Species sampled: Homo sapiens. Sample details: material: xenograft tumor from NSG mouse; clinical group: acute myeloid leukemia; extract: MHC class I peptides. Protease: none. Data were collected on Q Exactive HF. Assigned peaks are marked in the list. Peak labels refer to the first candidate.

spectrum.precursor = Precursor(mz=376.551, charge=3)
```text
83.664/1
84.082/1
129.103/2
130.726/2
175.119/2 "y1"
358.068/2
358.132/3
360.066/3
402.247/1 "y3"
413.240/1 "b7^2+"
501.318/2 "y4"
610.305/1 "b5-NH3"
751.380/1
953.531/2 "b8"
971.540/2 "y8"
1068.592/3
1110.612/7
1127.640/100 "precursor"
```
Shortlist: {"RRQGEVVQR": "highly likely"}
Mods: none
Calculated monoisotopic mass: 1126.6319 Da
Matched intensity: 82%
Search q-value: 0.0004
Taxon: Homo sapiens